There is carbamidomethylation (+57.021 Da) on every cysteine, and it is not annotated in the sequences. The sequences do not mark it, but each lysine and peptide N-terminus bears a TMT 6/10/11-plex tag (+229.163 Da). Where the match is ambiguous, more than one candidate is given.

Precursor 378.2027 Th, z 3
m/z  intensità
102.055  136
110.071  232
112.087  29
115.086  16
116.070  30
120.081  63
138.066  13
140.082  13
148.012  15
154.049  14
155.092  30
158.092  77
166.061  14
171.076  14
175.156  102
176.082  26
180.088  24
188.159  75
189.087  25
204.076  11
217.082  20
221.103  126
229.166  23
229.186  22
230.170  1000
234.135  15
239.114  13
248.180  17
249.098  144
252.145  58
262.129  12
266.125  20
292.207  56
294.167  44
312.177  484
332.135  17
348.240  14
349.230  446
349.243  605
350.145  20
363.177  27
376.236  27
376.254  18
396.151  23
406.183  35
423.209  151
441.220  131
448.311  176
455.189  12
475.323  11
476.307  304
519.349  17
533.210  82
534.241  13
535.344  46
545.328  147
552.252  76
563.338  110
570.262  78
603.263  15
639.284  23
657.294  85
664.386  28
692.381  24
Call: FVSEEHR
Confidence: 90%
Chemical formula: C47[13C]4H78N13[15N]O15
Mass error: -1.1 ppm
Cleavages seen: 4 of 6
Source protein: Epithelial splicing regulatory protein 1 (Esrp1, Q3US41)
Residues: 272-278
Residues the ladder does not order: F1-V2, H6-R7
Peak labels: y2 (312.177), y3 (441.220), y4 (570.262), y5 (657.294), b2 (476.307), b3 (563.338), b4 (692.381), y1-NH3 (158.092), y2-H2O (294.167), y3-H2O (423.209), y4-H2O (552.252), y5-H2O (639.284), b3-H2O (545.328), a1 (349.243), a2 (448.311), a3 (535.344), a4 (664.386), internal SE-CO (189.087), internal SE (217.082), internal EEH (396.151), immonium E (102.055), immonium H (110.071), immonium R-NH3 (112.087), immonium F (120.081), intact tag (230.170)

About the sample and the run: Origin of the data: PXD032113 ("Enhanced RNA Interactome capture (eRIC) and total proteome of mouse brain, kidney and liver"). Sample organism: Mus musculus. Sample details: strain: C57BL/6J; genotype: wild type. Peptides were generated by digestion with trypsin. Measurements were performed with Orbitrap Fusion Lumos as the instrument.